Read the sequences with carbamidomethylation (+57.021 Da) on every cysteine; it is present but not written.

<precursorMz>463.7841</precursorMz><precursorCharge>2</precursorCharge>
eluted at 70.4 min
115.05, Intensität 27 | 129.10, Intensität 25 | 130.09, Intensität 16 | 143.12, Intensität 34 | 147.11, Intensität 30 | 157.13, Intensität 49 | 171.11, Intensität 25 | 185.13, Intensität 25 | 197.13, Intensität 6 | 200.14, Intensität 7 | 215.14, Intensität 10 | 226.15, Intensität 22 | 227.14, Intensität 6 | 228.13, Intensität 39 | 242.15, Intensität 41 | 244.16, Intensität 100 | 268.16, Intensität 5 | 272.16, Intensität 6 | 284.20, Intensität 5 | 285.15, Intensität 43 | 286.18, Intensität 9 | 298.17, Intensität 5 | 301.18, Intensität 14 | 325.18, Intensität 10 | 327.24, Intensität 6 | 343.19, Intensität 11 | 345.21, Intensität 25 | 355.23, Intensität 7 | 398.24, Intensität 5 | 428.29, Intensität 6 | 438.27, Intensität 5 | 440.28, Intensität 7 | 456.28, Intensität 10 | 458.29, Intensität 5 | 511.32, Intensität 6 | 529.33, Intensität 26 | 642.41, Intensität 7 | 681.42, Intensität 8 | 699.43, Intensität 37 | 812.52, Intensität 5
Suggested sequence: [Carbamyl]-ALGIALTPK
Chance of being right: 90%
PTMs: carbamylation on the N-terminus
Chemical formula: C42H75N11O12
Calculated monoisotopic mass: 925.5597 Da
Matched intensity: 88%
Backbone bonds with an ion: 8 of 8
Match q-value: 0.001
Protein match: Small ribosomal subunit protein uS4 (rpsD, Q9KXP5)
Location: 14-22
Neutral mass: 925.554 Da
Assigned peaks:
115.05, Intensität 27 <b1> | 129.10, Intensität 25 <y1-H2O> | 130.09, Intensität 16 <y1-NH3> | 143.12, Intensität 34 <internal LG-CO> | 147.11, Intensität 30 <y1> | 157.13, Intensität 49 <internal IA-CO> | 171.11, Intensität 25 <internal LG> | 185.13, Intensität 25 <internal IA> | 197.13, Intensität 6 <internal LT-H2O> | 200.14, Intensität 7 <a2> | 215.14, Intensität 10 <internal LT> | 226.15, Intensität 22 <y2-H2O> | 227.14, Intensität 6 <y2-NH3> | 228.13, Intensität 39 <b2> | 242.15, Intensität 41 <internal GIA> | 244.16, Intensität 100 <y2> | 268.16, Intensität 5 <?> | 272.16, Intensität 6 <?> | 284.20, Intensität 5 <internal LGI> | 285.15, Intensität 43 <b3> | 286.18, Intensität 9 <?> | 298.17, Intensität 5 <?> | 301.18, Intensität 14 <?> | 325.18, Intensität 10 <?> | 327.24, Intensität 6 <?> | 343.19, Intensität 11 <?> | 345.21, Intensität 25 <y3> | 355.23, Intensität 7 <internal LGIA> | 398.24, Intensität 5 <b4> | 428.29, Intensität 6 <?> | 438.27, Intensität 5 <?> | 440.28, Intensität 7 <y4-H2O> | 456.28, Intensität 10 <?> | 458.29, Intensität 5 <y4> | 511.32, Intensität 6 <y5-H2O> | 529.33, Intensität 26 <y5> | 642.41, Intensität 7 <y6> | 681.42, Intensität 8 <y7-H2O> | 699.43, Intensität 37 <y7> | 812.52, Intensität 5 <y8>

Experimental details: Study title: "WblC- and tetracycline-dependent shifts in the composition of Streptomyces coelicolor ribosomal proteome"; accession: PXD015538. The specimen is from Streptomyces coelicolor A3(2). Sample conditions: strain: A3(2); material: 70S ribosome fraction; genotype: wblC deletion mutant; treatment: tetracycline; dose: 0.25 µg/ml; time: 2 h. Digestion protease: trypsin. Instrument used: Q Exactive. Fragmentation used: HCD.